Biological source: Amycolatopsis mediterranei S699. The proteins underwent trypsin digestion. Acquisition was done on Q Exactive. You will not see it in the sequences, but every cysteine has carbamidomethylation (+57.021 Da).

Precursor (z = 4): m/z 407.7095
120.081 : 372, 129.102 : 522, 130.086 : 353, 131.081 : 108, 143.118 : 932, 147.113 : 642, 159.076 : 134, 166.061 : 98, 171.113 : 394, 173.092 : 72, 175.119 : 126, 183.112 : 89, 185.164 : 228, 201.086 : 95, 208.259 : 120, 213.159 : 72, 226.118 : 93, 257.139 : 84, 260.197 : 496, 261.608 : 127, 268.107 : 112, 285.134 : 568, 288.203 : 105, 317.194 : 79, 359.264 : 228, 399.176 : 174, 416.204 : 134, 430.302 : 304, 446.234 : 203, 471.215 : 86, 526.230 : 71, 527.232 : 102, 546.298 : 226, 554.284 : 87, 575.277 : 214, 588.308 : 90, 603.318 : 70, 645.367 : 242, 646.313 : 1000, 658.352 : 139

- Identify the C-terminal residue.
  Residue: lysine (K).

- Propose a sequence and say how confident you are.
  #1 FHNQGNKDQEAVIK - 0.99

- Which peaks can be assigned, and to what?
  y1 = 147.113 | b2 = 285.134 | y1-H2O = 129.102 | y2 = 260.197 | imm F = 120.081 | y1-NH3 = 130.086 | y4 = 430.302 | y3 = 359.264 | b3 = 399.176 | b4 = 527.232 | b8++ = 471.215 | a2 = 257.139

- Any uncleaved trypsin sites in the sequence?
  1 altogether: after K7.